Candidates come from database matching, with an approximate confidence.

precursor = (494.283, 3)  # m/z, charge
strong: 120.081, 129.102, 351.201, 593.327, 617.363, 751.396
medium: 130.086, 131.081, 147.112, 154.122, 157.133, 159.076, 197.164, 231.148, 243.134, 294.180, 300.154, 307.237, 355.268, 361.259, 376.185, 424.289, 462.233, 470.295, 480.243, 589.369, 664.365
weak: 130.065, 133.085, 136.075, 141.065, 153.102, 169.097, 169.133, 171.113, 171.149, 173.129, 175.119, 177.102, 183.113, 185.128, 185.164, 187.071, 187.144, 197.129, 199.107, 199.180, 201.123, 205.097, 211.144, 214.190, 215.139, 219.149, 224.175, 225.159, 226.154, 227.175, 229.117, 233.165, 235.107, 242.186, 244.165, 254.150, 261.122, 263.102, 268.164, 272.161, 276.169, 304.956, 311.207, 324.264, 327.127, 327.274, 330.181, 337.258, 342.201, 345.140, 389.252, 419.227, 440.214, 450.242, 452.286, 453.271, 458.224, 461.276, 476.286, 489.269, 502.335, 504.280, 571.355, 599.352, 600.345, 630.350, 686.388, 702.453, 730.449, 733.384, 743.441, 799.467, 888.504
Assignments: 147.112 = y1, 294.180 = y2, 351.201 = y3, 480.243 = y4, 593.327 = y5, 664.365 = y6, 751.396 = y7, 242.186 = b2, 355.268 = b3, 470.295 = b4, 617.363 = b5, 730.449 = b6, 129.102 = y1-H2O, 130.086 = y1-NH3, 276.169 = y2-H2O, 462.233 = y4-H2O, 733.384 = y7-H2O, 224.175 = b2-H2O, 225.159 = b2-NH3, 337.258 = b3-H2O, 169.133 = b3-H2O 2+, 452.286 = b4-H2O, 453.271 = b4-NH3, 599.352 = b5-H2O, 799.467 = b7-H2O, 214.190 = a2, 327.274 = a3, 589.369 = a5, 702.453 = a6, 131.081 = internal SA-CO, 141.065 = internal SA-H2O, 157.133 = internal AL-CO, 159.076 = internal SA, 173.129 = internal LS-CO, 177.102 = internal GF-CO, 183.113 = internal LS-H2O, 185.128 = internal AL, 187.071 = internal EG, 199.180 = internal II-CO, 201.123 = internal LS, 205.097 = internal GF, 215.139 = internal LE-CO, 227.175 = internal II, 229.117 = internal ID, 235.107 = internal DF-CO, 243.134 = internal LE, 254.150 = internal LSA-H2O, 263.102 = internal DF, 272.161 = internal LSA, 300.154 = internal LEG, 342.201 = internal IID, 376.185 = internal IDF, 419.227 = internal FLSA, 489.269 = internal IIDF, 120.081 = F immonium
Ranked matches:
1. KIIDFLSALEGFK	99%
PTMs: none
Chemical formula: C71H113N15O19
Calculated monoisotopic mass: 1479.8337 Da
Explained intensity: 81%
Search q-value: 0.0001
Protein's organism: Mus musculus
Precursor neutral mass: 1479.827 Da
Stretches of unproven order: K1-I2

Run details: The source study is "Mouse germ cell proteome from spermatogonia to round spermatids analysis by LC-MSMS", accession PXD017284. The origin of the sample is Mus musculus. Recorded for this sample: material: male germ cells; fraction: fraction 5. Enzymatic digestion was performed using trypsin. Data were collected with HCD fragmentation on Q Exactive HF.